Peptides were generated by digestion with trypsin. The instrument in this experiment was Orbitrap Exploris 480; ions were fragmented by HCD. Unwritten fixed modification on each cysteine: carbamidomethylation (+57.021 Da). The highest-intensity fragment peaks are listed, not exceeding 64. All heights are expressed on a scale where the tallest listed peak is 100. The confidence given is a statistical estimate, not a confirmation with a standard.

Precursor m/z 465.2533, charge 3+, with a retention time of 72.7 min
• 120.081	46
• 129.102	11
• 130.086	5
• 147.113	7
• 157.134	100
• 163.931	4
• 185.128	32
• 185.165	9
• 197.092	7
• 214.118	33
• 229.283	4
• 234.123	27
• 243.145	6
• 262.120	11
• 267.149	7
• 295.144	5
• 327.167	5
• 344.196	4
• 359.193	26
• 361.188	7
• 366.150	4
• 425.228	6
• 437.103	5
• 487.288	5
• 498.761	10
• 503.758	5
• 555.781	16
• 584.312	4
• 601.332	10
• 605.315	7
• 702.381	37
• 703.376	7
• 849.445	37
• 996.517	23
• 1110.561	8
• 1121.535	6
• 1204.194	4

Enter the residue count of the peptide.
12 residues.

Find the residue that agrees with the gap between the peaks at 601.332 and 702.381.
Observed difference: 101.049. Matching residue: threonine (T). Residue mass: 101.048.

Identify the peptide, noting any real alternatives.
ALVNFFTNKPDK - 99%

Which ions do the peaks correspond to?
imm(F) (120.081), y1-H2O (129.102), y1-NH3 (130.086), y1 (147.113), a2 (157.134), b2 (185.128), internal VN (214.118), internal NF-CO (234.123), internal NK (243.145), internal NF (262.120), internal FF-CO (267.149), internal FF (295.144), internal TNK (344.196), y3 (359.193), internal VNF (361.188), y7++ (425.228), y4 (487.288), y8++ (498.761), y9++ (555.781), y5-NH3 (584.312), y5 (601.332), y10++ (605.315), y6 (702.381), y7 (849.445), y8 (996.517), y9 (1110.561)

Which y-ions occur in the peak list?
y1, y3, y4, y5, y6, y7, y8, y9 and y10.

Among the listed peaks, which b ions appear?
b2.